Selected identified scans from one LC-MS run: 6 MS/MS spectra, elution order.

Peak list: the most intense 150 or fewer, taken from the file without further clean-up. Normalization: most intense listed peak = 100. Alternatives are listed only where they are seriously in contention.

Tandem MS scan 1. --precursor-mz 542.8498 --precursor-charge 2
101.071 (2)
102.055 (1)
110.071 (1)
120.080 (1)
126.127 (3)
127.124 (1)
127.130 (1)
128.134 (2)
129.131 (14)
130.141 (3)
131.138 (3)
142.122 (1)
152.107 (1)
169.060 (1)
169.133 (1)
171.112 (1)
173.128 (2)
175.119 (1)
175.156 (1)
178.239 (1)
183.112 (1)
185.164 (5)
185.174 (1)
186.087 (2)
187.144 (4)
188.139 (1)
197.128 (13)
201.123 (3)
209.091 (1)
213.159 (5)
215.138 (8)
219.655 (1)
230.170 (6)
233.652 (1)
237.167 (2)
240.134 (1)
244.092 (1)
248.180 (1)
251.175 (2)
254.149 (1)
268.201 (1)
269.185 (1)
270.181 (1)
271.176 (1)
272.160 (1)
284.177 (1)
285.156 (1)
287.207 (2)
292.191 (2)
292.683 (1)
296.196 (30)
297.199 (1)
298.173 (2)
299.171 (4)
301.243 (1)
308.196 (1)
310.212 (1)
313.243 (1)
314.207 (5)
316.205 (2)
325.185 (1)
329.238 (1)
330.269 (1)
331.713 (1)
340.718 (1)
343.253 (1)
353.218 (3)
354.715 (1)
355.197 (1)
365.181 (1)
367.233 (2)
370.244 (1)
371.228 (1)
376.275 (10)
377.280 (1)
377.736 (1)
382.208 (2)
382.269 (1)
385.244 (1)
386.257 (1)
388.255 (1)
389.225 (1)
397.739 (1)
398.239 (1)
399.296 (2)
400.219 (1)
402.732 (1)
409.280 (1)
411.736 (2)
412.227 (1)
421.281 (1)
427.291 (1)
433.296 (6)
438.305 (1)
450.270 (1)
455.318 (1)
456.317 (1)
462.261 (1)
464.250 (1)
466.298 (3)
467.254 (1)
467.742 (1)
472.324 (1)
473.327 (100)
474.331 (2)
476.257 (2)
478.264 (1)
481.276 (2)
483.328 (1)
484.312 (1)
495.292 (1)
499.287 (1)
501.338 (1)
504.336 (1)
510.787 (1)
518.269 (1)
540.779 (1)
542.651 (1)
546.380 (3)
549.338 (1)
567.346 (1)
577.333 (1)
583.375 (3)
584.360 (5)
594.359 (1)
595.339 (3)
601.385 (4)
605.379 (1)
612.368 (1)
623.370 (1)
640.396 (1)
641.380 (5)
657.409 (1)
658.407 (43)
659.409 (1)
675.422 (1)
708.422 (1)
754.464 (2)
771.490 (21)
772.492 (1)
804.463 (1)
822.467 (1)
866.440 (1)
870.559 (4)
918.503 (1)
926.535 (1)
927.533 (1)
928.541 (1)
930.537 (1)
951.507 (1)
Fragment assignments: 101.071 is Q immonium, 126.127 is tag reporter, 127.124 is tag reporter, 127.130 is tag reporter, 128.134 is tag reporter, 129.131 is tag reporter, 130.141 is tag reporter, 131.138 is tag reporter, 171.112 is internal LG, 173.128 is internal TV-CO, 183.112 is internal TV-H2O, 185.164 is internal VL-CO, 186.087 is internal GQ, 187.144 is a2, 197.128 is b2-H2O, 201.123 is internal TV, 213.159 is internal VL, 215.138 is b2, 230.170 is intact tag, 270.181 is internal VLG, 296.196 is b3-H2O, 297.199 is b3-H2O 13C, 299.171 is internal LGQ, 314.207 is b3, 371.228 is internal TVLG, 376.275 is y1, 377.280 is y1 13C, 377.736 is y5-NH3++, 398.239 is internal VLGQ, 399.296 is a4, 409.280 is b4-H2O, 427.291 is b4, 455.318 is y2-H2O, 456.317 is a5, 466.298 is b5-H2O, 473.327 is y2, 474.331 is y2 13C, 484.312 is b5, 583.375 is y3-H2O, 584.360 is y3-NH3, 594.359 is b6-H2O, 595.339 is b6-NH3, 601.385 is y3, 612.368 is b6, 640.396 is y4-H2O, 641.380 is y4-NH3, 658.407 is y4, 659.409 is y4 13C, 754.464 is y5-NH3, 771.490 is y5, 772.492 is y5 13C, 870.559 is y6
Peptide candidates:
  LTVLGQPK(+229.16)	very high
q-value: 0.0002 | Order taken from the database: L1-T2

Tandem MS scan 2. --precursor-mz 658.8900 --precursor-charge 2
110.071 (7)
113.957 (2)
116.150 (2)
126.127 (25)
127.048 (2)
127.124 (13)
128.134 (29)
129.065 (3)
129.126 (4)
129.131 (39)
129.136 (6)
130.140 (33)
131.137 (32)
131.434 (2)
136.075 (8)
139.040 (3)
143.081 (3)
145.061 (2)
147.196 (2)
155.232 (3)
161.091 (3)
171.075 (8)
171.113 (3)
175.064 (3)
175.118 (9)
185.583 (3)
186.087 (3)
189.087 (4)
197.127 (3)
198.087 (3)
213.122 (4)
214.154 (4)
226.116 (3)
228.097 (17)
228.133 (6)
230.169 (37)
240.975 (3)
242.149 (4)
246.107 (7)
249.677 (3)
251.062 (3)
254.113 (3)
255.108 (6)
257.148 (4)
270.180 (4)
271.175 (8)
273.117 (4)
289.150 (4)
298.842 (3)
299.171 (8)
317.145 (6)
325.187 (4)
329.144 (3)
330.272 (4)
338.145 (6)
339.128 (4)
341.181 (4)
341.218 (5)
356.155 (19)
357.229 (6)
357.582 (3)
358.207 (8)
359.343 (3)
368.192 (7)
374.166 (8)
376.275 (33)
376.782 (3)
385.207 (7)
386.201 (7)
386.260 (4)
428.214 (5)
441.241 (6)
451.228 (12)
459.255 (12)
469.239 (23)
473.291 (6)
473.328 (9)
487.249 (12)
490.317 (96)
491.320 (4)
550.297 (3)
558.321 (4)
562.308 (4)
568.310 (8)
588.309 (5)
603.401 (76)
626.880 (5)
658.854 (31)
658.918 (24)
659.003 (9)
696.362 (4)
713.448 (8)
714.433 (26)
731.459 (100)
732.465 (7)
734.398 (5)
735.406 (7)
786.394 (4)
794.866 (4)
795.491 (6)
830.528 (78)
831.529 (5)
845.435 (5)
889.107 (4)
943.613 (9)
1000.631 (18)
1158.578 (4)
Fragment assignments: 126.127 is tag reporter, 127.048 is internal SG-H2O, 127.124 is tag reporter, 128.134 is tag reporter, 129.065 is internal GA, 129.126 is tag reporter, 129.131 is tag reporter, 129.136 is tag reporter, 130.140 is tag reporter, 131.137 is tag reporter, 145.061 is internal SG, 161.091 is a2, 171.075 is b2-H2O, 171.113 is internal GL, 186.087 is internal GAG, 189.087 is b2, 214.154 is internal QI-CO, 228.097 is b3-H2O, 228.133 is internal VQ, 230.169 is intact tag, 242.149 is internal QI, 246.107 is b3, 270.180 is internal GLV, 273.117 is internal SGAG, 289.150 is a4, 299.171 is internal GAGL, 317.145 is b4, 341.218 is internal LVQ, 356.155 is b5-H2O, 374.166 is b5, 376.275 is y1, 459.255 is a6, 469.239 is b6-H2O, 473.291 is y2-NH3, 487.249 is b6, 490.317 is y2, 491.320 is y2 13C, 568.310 is b7-H2O, 603.401 is y3, 696.362 is b8-H2O, 713.448 is y4-H2O, 714.433 is y4-NH3, 731.459 is y4, 732.465 is y4 13C, 830.528 is y5, 831.529 is y5 13C, 943.613 is y6, 1000.631 is y7
Peptide candidates:
  TSGAGLVQINK(+229.16)	very high
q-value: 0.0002 | Order taken from the database: T1-S2

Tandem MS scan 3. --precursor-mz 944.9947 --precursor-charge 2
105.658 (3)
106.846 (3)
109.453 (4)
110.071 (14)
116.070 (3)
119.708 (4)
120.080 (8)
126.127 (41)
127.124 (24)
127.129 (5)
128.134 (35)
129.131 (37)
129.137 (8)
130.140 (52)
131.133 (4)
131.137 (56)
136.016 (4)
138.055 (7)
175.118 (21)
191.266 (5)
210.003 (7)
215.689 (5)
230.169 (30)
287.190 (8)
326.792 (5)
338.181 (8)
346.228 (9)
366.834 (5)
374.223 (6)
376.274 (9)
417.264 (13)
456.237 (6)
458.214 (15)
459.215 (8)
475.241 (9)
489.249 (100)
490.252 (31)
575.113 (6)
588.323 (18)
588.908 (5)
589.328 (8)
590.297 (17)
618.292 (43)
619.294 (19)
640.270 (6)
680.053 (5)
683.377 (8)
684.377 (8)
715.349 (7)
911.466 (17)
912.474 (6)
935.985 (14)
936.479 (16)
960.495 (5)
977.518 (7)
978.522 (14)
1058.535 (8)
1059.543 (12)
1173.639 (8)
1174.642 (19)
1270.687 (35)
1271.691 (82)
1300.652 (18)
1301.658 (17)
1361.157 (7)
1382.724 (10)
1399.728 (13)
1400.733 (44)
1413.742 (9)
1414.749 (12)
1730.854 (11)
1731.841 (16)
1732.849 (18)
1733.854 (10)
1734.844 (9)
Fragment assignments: 110.071 is H immonium, 120.080 is F immonium, 126.127 is tag reporter, 127.124 is tag reporter, 127.129 is tag reporter, 128.134 is tag reporter, 129.131 is tag reporter, 129.137 is tag reporter, 130.140 is tag reporter, 131.133 is tag reporter, 131.137 is tag reporter, 175.118 is y1, 230.169 is intact tag, 287.190 is b1, 338.181 is y2, 346.228 is a2, 374.223 is b2, 458.214 is y3-NH3, 459.215 is y3-NH3 13C, 475.241 is y3, 489.249 is b3, 490.252 is b3 13C, 588.323 is y4, 589.328 is y4 13C, 590.297 is a4, 618.292 is b4, 619.294 is b4 13C, 683.377 is internal PPVFLE, 684.377 is internal PPVFLE 13C, 715.349 is b5, 911.466 is b7, 912.474 is b7 13C, 935.985 is parent-NH3++, 936.479 is parent-NH3++ 13C, 960.495 is y7-NH3, 977.518 is y7, 978.522 is y7 13C, 1058.535 is b8, 1059.543 is b8 13C, 1173.639 is y9, 1174.642 is y9 13C, 1270.687 is y10, 1271.691 is y10 13C, 1300.652 is b10, 1301.658 is b10 13C, 1399.728 is y11, 1400.733 is y11 13C, 1413.742 is b11, 1414.749 is b11 13C
Peptide candidates:
  (+229.16)-GSDEPPVFLEIHYR picked at isotope +1	very high
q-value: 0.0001 | Order taken from the database: P6-V7, L9-E10

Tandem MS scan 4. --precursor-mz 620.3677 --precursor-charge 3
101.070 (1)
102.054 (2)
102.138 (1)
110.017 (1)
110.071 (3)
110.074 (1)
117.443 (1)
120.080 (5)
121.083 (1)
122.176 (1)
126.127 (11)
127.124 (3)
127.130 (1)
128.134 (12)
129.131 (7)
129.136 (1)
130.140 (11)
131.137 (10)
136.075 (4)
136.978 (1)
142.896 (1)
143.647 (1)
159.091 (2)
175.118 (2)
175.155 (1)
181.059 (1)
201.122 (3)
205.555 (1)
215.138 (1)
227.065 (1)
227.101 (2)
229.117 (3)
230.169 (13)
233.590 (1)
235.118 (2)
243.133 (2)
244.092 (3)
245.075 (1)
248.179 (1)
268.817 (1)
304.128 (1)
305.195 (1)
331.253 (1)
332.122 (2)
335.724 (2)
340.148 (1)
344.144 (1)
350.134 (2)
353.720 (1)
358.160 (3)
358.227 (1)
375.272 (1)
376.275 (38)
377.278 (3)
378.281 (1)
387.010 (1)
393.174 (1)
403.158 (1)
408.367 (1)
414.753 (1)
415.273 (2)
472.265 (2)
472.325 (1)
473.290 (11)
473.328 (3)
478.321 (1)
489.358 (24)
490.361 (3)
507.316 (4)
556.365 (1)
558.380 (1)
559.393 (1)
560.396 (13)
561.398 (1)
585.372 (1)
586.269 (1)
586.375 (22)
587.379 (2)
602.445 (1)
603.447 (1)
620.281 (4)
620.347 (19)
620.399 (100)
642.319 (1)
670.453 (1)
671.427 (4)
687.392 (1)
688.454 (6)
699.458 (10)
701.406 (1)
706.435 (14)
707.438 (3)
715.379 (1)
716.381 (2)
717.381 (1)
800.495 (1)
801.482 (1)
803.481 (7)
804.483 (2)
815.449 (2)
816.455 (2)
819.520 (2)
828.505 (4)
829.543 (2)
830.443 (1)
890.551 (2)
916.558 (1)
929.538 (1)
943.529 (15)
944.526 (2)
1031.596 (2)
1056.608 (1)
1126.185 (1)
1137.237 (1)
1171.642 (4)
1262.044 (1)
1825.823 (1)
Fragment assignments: 101.070 is Q immonium, 102.054 is E immonium, 126.127 is tag reporter, 127.124 is tag reporter, 127.130 is tag reporter, 128.134 is tag reporter, 129.131 is tag reporter, 129.136 is tag reporter, 130.140 is tag reporter, 131.137 is tag reporter, 201.122 is internal DI-CO, 215.138 is internal LE-CO, 227.065 is internal ED-H2O, 229.117 is internal DI, 230.169 is intact tag, 243.133 is internal LE, 244.092 is internal DQ, 245.075 is internal ED, 340.148 is internal LED-H2O, 344.144 is internal DLD, 358.160 is internal LED, 376.275 is y1, 377.278 is y1 13C, 378.281 is y1 13C2, 414.753 is b5++, 472.265 is b6++, 473.290 is b2, 489.358 is y2, 490.361 is y2 13C, 558.380 is a3, 560.396 is y3, 561.398 is y3 13C, 586.375 is b3, 587.379 is b3 13C, 671.427 is y4-NH3, 688.454 is y4, 699.458 is b4, 803.481 is y5, 804.483 is y5 13C, 828.505 is b5, 916.558 is y6, 943.529 is b6, 944.526 is b6 13C, 1031.596 is y7, 1056.608 is b7, 1171.642 is b8
Peptide candidates:
  K(+229.16)DILEDLDQALK(+229.16)	very high
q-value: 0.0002 | Order taken from the database: K1-D2

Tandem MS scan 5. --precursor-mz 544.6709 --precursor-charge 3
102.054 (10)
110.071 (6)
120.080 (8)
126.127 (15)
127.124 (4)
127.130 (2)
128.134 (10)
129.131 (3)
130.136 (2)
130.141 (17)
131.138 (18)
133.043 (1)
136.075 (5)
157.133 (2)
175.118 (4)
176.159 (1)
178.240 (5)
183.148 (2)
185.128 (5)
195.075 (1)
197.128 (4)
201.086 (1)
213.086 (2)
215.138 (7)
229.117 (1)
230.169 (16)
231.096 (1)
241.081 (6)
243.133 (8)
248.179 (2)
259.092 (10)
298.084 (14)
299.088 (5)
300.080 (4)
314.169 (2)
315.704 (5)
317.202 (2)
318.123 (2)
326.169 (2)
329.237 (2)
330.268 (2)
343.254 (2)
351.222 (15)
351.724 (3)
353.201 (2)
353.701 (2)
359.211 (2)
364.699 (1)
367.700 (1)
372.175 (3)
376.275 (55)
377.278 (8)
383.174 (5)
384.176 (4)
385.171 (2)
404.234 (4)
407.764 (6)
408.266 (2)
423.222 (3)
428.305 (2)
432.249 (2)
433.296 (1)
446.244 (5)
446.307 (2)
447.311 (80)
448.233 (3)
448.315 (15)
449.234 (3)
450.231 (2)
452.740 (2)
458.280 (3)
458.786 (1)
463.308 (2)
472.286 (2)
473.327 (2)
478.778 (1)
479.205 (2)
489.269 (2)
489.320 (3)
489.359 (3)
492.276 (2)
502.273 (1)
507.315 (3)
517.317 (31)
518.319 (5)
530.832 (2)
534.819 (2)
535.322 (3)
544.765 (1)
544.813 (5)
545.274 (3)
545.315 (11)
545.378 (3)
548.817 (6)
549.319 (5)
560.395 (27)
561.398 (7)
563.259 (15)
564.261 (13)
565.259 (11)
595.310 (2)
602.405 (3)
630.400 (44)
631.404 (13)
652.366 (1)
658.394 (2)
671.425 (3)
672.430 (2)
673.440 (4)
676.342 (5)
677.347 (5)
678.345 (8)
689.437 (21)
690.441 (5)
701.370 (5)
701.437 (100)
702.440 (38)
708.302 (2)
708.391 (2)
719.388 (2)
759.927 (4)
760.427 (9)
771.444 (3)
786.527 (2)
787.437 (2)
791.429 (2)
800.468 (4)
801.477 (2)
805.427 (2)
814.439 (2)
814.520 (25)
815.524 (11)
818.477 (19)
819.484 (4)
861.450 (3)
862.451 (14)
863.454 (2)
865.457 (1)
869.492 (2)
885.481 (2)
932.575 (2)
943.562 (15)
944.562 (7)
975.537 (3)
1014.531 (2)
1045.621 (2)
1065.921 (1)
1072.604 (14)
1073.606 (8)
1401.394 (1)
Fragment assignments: 102.054 is E immonium, 126.127 is tag reporter, 127.124 is tag reporter, 127.130 is tag reporter, 128.134 is tag reporter, 129.131 is tag reporter, 130.136 is tag reporter, 130.141 is tag reporter, 131.138 is tag reporter, 157.133 is internal LA-CO, 185.128 is internal LA, 215.138 is internal IE-CO, 230.169 is intact tag, 231.096 is internal EE-CO, 241.081 is internal EE-H2O, 243.133 is internal IE, 259.092 is internal EE, 314.169 is internal AIE, 317.202 is b1, 372.175 is internal IEE, 376.275 is y1, 377.278 is y1 13C, 404.234 is b2, 447.311 is y2, 448.315 is y2 13C, 489.320 is a3, 517.317 is b3, 518.319 is b3 13C, 560.395 is y3, 561.398 is y3 13C, 602.405 is a4, 630.400 is b4, 631.404 is b4 13C, 671.425 is y4-H2O, 672.430 is y4-H2O 13C, 673.440 is a5, 689.437 is y4, 690.441 is y4 13C, 701.437 is b5, 702.440 is b5 13C, 786.527 is a6, 800.468 is y5-H2O, 801.477 is y5-H2O 13C, 814.520 is b6, 815.524 is b6 13C, 818.477 is y5, 819.484 is y5 13C, 943.562 is b7, 944.562 is b7 13C, 1072.604 is b8, 1073.606 is b8 13C
Peptide candidates:
  (+229.16)-SSILAIEELAK(+229.16)	very high
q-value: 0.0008 | Specificity: one end was not made by the enzyme | Order taken from the database: none

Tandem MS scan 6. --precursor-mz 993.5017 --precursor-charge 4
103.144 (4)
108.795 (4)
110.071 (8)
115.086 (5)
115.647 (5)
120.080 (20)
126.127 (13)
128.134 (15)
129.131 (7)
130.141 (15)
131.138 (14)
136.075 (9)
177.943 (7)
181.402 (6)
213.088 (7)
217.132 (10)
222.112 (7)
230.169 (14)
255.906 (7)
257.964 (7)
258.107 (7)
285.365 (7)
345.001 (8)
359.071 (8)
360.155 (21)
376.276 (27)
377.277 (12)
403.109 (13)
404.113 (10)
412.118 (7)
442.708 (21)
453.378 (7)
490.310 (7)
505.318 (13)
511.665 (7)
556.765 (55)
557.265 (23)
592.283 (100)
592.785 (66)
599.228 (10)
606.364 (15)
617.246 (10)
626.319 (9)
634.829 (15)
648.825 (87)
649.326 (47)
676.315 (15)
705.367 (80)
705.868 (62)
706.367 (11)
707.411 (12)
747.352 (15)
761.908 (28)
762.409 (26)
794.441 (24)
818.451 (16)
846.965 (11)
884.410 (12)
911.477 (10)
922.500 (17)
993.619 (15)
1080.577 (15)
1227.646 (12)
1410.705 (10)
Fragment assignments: 110.071 is H immonium, 120.080 is F immonium, 126.127 is tag reporter, 128.134 is tag reporter, 129.131 is tag reporter, 130.141 is tag reporter, 131.138 is tag reporter, 230.169 is intact tag, 258.107 is internal GEA, 360.155 is internal PFD, 376.276 is y1, 377.277 is y1 13C, 442.708 is b6++, 505.318 is y2, 556.765 is b8++, 557.265 is b8++ 13C, 592.283 is b9++, 592.785 is b9++ 13C, 606.364 is y3, 648.825 is b10++, 649.326 is b10++ 13C, 676.315 is b4, 705.367 is b11++, 705.868 is b11++ 13C, 706.367 is b11++ 13C2, 707.411 is y4, 747.352 is b5, 761.908 is b12++, 762.409 is b12++ 13C, 794.441 is y5, 818.451 is b13++, 846.965 is b14++, 884.410 is b6, 911.477 is b15++, 922.500 is y6, 1080.577 is y8, 1227.646 is y9
Peptide candidates:
  (+229.16)-AMEDAHLDAILILGEAFASEGPFDFGTQSTTEK(+229.16) picked at isotope +1	very high
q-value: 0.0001 | Order taken from the database: A1-D4, L7-D8, A16-D24, G26-T27

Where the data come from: organism=Felis catus. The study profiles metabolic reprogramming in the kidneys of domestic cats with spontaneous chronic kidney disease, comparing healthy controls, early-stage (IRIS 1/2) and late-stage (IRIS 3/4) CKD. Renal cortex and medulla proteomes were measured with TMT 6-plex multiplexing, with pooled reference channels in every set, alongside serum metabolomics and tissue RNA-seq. Recorded for this sample: material: kidney cortex. The proteins were cleaved with trypsin. MS instrument: Orbitrap Fusion Lumos.